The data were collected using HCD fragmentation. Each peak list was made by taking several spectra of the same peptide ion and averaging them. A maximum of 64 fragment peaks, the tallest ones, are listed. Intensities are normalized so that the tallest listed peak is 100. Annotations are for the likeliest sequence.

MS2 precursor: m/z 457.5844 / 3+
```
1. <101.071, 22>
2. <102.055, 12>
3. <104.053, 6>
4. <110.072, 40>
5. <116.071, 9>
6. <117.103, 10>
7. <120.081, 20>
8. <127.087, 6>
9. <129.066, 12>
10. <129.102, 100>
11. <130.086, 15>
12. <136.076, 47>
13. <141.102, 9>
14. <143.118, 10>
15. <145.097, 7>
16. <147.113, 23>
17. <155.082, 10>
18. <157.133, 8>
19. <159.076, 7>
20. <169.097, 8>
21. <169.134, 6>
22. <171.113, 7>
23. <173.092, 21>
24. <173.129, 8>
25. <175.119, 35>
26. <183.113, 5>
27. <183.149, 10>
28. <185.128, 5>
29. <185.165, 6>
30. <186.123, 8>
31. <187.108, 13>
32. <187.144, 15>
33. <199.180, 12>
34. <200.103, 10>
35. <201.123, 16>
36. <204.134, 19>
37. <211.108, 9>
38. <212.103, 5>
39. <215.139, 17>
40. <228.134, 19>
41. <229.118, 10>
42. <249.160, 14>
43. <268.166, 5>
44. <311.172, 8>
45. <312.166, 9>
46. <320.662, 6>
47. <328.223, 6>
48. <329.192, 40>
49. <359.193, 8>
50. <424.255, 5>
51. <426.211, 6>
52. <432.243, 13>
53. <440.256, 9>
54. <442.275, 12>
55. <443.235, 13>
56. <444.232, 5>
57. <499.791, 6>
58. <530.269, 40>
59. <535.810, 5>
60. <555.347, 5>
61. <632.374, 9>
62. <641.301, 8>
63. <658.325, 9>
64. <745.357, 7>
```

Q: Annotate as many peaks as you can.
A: 101.071: imm Q, 175.119: y1, 211.108: b2-NH3, 228.134: b2, 311.172: b3-H2O, 320.662: y6-H2O²⁺, 328.223: internal-TLL, 424.255: b4-H2O, 426.211: y4-NH3, 443.235: y4, 444.232: y4 13C, 530.269: y5, 555.347: b5, 641.301: y6-NH3, 658.325: y6, 745.357: y7

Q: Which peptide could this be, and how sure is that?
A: VQTLLASQSNPGR, probability 99%

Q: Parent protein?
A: L-2-hydroxyglutarate dehydrogenase (lhgD, P37339), residues 393 to 405.

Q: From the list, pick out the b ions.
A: b2 and b5.

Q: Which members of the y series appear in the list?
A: y1, y4, y5, y6 and y7.